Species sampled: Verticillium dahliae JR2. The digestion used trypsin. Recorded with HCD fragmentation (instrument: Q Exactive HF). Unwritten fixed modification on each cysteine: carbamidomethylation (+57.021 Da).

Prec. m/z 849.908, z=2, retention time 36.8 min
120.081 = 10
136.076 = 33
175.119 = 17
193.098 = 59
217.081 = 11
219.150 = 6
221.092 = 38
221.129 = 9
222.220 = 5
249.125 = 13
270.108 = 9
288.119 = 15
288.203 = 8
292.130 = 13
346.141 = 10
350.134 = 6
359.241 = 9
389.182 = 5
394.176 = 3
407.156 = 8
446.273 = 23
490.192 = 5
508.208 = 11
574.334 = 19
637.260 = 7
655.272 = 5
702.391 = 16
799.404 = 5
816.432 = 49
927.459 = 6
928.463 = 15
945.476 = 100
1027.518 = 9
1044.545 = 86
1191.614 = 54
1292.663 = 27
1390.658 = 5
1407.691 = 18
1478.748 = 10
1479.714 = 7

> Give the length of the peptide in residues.
15 amino acid residues.

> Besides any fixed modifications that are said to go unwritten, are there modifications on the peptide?
No, there is none to report.

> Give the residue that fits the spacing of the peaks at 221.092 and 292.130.
Observed 71.038, residue mass 71.037, matched to alanine (A).

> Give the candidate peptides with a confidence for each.
GYADTFVENQQSALR [almost certain]

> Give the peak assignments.
945.48: y8, 1044.55: y9, 193.10: a2, 1191.61: y10, 816.43: y7, 221.09: b2, 136.08: immonium Y, 1292.66: y11, 446.27: y4, 574.33: y5, 1407.69: y12, 175.12: y1, 702.39: y6, 288.12: ADT internal, 249.13: TF internal, 292.13: b3, 217.08: DT internal, 508.21: b5, 120.08: immonium F, 221.13: TF-CO internal, 359.24: y3, 270.11: ADT-H2O internal, 1027.52: y9-NH3, 407.16: b4, 288.20: y2, 637.26: b6-H2O, 927.46: y8-H2O, 350.13: YAD internal, 655.27: b6, 799.40: y7-NH3, 490.19: b5-H2O, 1390.66: y12-NH3

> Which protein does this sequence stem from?
Velvet-like protein 1 (vel1, I4E2I1), residues 493 to 507 (not unique: other genes encoding it, 2).

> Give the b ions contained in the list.
b2, b3, b4, b5 and b6.